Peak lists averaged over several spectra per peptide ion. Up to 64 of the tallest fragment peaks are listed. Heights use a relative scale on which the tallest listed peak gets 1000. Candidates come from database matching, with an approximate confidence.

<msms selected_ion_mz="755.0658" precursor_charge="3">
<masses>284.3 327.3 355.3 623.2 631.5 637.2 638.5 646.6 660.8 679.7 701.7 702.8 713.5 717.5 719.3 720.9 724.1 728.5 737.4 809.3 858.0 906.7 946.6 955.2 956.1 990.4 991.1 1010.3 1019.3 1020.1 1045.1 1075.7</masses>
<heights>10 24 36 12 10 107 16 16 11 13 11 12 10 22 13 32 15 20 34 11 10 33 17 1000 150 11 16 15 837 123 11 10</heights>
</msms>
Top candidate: LIGAPPGYVGHEAGGQLTEQLR (fairly high, 90%)
Modified residues: none
Chemical formula: C100H159N29O31
Protein: Heat shock protein 104 (hsp104, O94641)
Position in protein: 662-683
Fragment annotation: y17++ = 906.7, y18++ = 955.2, y18+++ = 637.2, y20++ = 1019.3, y21+++ = 717.5, b4 = 355.3, a4 = 327.3

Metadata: Sample organism: Schizosaccharomyces pombe. Fragmentation | CID. The fragment scans are low resolution (about ±0.5 m/z).